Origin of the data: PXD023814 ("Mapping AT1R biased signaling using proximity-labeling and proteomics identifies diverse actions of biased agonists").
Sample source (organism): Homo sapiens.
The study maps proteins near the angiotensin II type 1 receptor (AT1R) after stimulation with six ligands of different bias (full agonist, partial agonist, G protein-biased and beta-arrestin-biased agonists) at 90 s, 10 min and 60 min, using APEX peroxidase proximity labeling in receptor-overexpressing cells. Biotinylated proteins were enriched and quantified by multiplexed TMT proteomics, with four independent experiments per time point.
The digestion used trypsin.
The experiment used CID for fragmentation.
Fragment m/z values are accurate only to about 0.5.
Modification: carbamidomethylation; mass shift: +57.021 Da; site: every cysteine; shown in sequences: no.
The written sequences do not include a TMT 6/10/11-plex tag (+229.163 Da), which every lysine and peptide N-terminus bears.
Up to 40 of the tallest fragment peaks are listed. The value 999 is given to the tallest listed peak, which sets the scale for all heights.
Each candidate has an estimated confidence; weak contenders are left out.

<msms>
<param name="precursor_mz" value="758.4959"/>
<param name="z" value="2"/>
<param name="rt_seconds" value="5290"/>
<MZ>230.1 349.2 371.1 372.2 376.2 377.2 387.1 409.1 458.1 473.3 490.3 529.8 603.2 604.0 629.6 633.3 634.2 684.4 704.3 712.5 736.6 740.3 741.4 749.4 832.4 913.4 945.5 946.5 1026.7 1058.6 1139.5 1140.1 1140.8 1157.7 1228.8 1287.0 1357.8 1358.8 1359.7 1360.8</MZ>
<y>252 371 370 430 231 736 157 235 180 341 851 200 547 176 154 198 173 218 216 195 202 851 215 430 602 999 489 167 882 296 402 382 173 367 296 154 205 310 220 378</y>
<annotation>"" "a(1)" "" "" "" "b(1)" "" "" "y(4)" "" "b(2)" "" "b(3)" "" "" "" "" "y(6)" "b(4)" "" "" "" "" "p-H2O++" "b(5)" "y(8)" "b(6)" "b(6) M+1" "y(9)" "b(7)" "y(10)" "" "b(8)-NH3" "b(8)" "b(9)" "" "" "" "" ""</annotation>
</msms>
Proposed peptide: FLITQILVALR
Match probability: 99%
Runners-up: none in contention
Calculated monoisotopic mass: 1514.9751 Da | Matched intensity: 58%